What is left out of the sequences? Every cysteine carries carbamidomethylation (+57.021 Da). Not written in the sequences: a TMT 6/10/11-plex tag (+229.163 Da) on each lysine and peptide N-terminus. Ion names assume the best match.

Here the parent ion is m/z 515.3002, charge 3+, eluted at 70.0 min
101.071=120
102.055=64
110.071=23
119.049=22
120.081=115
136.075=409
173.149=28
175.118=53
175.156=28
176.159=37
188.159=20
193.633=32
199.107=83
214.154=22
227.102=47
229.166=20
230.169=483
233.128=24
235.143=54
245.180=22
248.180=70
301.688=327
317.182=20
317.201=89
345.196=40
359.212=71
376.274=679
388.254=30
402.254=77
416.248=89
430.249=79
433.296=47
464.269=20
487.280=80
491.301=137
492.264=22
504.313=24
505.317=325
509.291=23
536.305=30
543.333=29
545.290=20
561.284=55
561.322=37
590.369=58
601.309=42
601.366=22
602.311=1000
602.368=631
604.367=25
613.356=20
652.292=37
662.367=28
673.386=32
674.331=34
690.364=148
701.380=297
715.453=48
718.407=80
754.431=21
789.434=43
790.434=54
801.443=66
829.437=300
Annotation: b3 (602.311), y1 (376.274), y3 (602.368), intact tag (230.169), y3++ (301.688), y2 (505.317), b5 (829.437), b4 (701.380), imm Q (101.071), b1 (416.248), PE-CO internal (199.107), b2 (487.280), a5 (801.443), imm E (102.055), y4 (715.453), PE internal (227.102), a4 (673.386), a1 (388.254), precursor-H2O+++ (509.291)
Hits:
#1 WADVQLPEK - 99%
Modifications: only the fixed ones
Molecular formula: C66[13C]8H116N14[15N]2O19
Theoretical neutral mass: 1542.8812 Da
Error: -1.6 ppm
Matched intensity: 66%
Bonds covered: 8 of 8
From protein: Putative helicase MOV-10 (Mov10, P23249)
Species: Mus musculus
Measured neutral mass: 1542.879 Da
Order taken from the database: none

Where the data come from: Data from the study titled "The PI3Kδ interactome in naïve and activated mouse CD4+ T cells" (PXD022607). Biological source: Mus musculus. Conditions of this sample: material: CD4+ T cell blasts; extract: streptavidin affinity purification; mixed: p110δ-AviTag vs control pull-down, unstimulated vs TCR-stimulated. Cleavage enzyme: trypsin. Measured on Q Exactive Plus (HCD).